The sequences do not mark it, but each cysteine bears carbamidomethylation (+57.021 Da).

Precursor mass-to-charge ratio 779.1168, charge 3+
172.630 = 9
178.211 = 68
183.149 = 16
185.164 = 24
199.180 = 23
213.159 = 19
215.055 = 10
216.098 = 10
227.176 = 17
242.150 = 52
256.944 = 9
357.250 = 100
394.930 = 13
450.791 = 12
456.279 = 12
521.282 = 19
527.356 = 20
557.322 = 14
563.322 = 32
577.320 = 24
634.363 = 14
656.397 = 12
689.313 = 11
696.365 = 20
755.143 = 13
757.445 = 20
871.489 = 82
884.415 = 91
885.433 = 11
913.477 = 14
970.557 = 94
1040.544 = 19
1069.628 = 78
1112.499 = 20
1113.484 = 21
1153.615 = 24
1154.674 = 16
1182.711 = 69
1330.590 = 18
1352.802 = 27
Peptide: LQSQK(gg)GVQGIIVVNTEGIPIK
Probability correct: 0.99
Could also be: none found
Calculated mass: 2334.3271 Da
Precursor error: +0.6 ppm
Backbone bonds with an ion: 10 of 20
Source protein: Dynein light chain roadblock-type 1 (DYNLRB1, Q9NP97)
Location: 11-31
Matched peaks: 185.164 -> IV-28 internal; 199.180 -> II-28 internal; 213.159 -> IV internal; 216.098 -> QS internal; 227.176 -> II internal; 242.150 -> b2; 357.250 -> y3; 527.356 -> y5; 577.320 -> b10(2+); 656.397 -> y6; 757.445 -> y7; 871.489 -> y8; 970.557 -> y9; 1040.544 -> b9; 1069.628 -> y10; 1182.711 -> y11

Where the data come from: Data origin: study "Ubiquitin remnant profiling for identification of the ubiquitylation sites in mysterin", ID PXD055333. This sample is of Homo sapiens origin. Conditions of this sample: strain: HEK293T; material: cells; genotype: mysterin ATPase mutant (K2426A/K2775A) overexpression; extract: K-ε-GG ubiquitin remnant peptide enrichment. The protease here was trypsin. Setup: Orbitrap Fusion Lumos, HCD.